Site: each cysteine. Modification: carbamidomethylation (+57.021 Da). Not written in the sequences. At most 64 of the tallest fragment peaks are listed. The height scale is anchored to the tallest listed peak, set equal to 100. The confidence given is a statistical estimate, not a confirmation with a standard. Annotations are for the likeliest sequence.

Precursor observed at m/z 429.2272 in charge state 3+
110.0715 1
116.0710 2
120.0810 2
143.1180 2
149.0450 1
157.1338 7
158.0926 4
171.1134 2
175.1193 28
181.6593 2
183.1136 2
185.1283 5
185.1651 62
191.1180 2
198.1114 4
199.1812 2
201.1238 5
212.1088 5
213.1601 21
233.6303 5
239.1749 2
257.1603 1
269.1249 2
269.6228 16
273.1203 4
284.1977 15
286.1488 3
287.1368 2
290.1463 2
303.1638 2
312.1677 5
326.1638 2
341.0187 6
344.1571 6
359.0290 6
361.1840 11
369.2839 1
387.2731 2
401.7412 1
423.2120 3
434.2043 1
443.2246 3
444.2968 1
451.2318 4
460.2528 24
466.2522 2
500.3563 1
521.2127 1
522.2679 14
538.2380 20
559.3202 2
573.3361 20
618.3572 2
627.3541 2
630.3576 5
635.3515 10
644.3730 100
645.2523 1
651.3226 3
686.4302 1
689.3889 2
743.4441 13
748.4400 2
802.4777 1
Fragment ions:
mz,ion
175.1193,y1 +R
451.2318,y3 +FE
522.2679,y4 +A
635.3515,y5 +L
748.4400,y6 +I
286.1488,b2 +RE
423.2120,b3 +H
212.1088,b3^2+
538.2380,b4 +D
269.6228,b4^2+
651.3226,b5 +I
326.1638,b5^2+
158.0926,y1-NH3
287.1368,y2-NH3
434.2043,y3-NH3
269.1249,b2-NH3
521.2127,b4-NH3
110.0715,imm H
120.0810,imm F
Hits: {"REHDILAFER": "near certain"}
Formula: C56H88N18O17 | Monoisotopic mass: 1284.6575 Da | Precursor error: +1.8 ppm | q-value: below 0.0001 | Species: Mycobacterium tuberculosis | Observed mass: 1284.660 Da
Apparently also in the isolation window: LVALVADR (2+), giving b2 213.1601, b3 284.1977, y2 290.1463, y3 361.1840, y4 460.2528, y5 573.3361, y6 644.3730, y7 743.4441

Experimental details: Sample organism: Mycobacterium tuberculosis H37Rv. The peptides result from digestion with trypsin. Spectra from Orbitrap Eclipse.